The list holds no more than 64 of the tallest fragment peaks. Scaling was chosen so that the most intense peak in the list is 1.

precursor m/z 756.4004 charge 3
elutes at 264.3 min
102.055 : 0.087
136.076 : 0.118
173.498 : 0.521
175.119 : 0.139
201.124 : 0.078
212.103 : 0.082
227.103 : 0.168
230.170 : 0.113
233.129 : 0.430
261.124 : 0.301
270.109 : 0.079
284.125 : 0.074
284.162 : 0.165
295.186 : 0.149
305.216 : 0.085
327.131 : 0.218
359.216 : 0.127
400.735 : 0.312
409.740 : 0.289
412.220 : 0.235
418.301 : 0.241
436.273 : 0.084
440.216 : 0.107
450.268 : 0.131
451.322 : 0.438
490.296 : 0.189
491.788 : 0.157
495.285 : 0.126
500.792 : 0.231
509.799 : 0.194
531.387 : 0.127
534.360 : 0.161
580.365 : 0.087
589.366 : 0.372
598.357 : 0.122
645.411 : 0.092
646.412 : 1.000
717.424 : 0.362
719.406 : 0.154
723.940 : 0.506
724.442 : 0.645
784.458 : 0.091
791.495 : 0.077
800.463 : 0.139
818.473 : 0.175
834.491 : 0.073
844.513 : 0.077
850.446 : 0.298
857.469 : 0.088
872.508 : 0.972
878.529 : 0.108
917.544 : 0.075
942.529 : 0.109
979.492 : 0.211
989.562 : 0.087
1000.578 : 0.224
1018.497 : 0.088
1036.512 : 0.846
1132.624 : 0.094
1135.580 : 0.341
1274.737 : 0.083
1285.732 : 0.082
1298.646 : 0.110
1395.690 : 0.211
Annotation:
* 102.055 = immonium E
* 136.076 = immonium Y
* 175.119 = y(1)
* 305.216 = tag ion
* 418.301 = b(1)
* 531.387 = b(2)
* 646.412 = b(3)
* 719.406 = y(7)
* 844.513 = a(5)
* 850.446 = y(8)
* 872.508 = b(5)
* 979.492 = y(9)
* 1018.497 = y(10)-H2O
* 1036.512 = y(10)
* 1132.624 = b(7)
* 1135.580 = y(11)
* 1298.646 = y(12)
* 1395.690 = y(13)
Peptide call: [TMTpro]-LLDPEPYVGEMSTATLAR (prob. 99%)
PTMs: a TMTpro tag on the N-terminus; Theoretical neutral mass: 2266.1840 Da; Precursor mass error: -2.0 ppm; Matched intensity: 37%; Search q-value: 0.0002; Protein: Cullin-associated NEDD8-dissociated protein 2 (Cand2, Q6ZQ73); Residues: 559-576; Protein's organism: Mus musculus; Measured neutral mass: 2266.179 Da; Order taken from the database: P4-E5, S12-A17

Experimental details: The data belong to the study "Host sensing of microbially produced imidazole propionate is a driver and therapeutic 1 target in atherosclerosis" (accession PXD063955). The sample is from Mus musculus. The protease used was trypsin. Peptides were fragmented with HCD and the spectra were recorded on Orbitrap Fusion.